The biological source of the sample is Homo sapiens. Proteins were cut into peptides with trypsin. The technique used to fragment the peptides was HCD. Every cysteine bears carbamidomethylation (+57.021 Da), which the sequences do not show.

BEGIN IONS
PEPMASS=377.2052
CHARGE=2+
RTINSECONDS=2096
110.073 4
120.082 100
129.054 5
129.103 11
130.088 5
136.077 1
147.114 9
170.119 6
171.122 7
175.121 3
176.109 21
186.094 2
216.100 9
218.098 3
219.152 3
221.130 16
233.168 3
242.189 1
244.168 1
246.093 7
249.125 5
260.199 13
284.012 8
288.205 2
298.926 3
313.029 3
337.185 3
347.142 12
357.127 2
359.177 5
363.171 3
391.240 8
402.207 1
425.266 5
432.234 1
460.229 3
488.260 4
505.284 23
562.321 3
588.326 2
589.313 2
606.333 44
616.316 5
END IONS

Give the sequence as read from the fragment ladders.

With a charge of 2+, the precursor at m/z 377.2052 amounts to 752.396 Da as a neutral molecule.

Start at 19.018 (water plus a proton) and follow the y series from the C-terminus:
y1 147.114: +128.096 = K
y2 260.199: +113.085 = L/I
y3 391.240: +131.041 = M
y4 505.284: +114.044 = N
y5 606.333: +101.049 = T
Step from the final y ion to the whole peptide (MH+): 147.07 = F

b ladder, read from the N-terminal end, beginning with a proton (1.007):
b2 249.125: +248.118 = a gap that fits F + T (order open)
b3 363.171: +114.046 = N
Interval from the last b ion to the full peptide (MH+ less H2O): 372.22 = a gap, left open

FTNMLK is the matched peptide, and its calculated mass is 752.389 Da. The masses do not tell L from I, so that choice is not read from the ladders.

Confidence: 0.99
Peaks accounted for: 120.082: imm F, 129.103: y1-H2O, 130.088: y1-NH3, 147.114: y1, 216.100: TN internal, 218.098: NM-CO internal, 221.130: a2, 242.189: y2-H2O, 246.093: NM internal, 249.125: b2, 260.199: y2, 347.142: TNM internal, 359.177: NML internal, 363.171: b3, 391.240: y3, 460.229: TNML internal, 488.260: y4-NH3, 505.284: y4, 588.326: y5-H2O, 606.333: y5